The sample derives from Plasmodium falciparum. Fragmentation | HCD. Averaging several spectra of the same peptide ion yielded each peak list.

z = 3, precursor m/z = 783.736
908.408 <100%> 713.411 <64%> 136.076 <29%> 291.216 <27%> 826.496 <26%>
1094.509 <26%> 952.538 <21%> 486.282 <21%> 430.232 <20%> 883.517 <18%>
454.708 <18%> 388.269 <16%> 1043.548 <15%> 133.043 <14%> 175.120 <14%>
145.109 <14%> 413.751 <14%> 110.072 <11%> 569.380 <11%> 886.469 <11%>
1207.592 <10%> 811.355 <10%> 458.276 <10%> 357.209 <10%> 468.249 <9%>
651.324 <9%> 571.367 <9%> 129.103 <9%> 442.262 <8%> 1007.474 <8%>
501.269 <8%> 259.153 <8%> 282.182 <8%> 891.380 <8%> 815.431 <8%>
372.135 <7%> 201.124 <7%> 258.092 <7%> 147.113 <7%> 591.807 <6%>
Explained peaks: 175.120 is y1 | 651.324 is y5 | 811.355 is y6 | 908.408 is y7 | 454.708 is y7^2+ | 1007.474 is y8 | 1094.509 is y9 | 1207.592 is y10 | 259.153 is b1 | 486.282 is b3 | 713.411 is b5 | 826.496 is b6 | 883.517 is b7 | 1043.548 is b8 | 891.380 is y7-NH3 | 201.124 is int. IS | 258.092 is int. PC[Carbamidomethyl] | 372.135 is int. PC[Carbamidomethyl]N | 133.043 is imm C(cam) | 145.109 is intact tag
Best candidate: [iTRAQ4plex]-NINLNIGC[Carbamidomethyl]VISVPC[Carbamidomethyl]NFSQR
Match confidence: 99%
PTMs: an iTRAQ 4-plex tag on the N-terminus, carbamidomethylation on C8 and carbamidomethylation on C14
Bonds covered: 13 of 18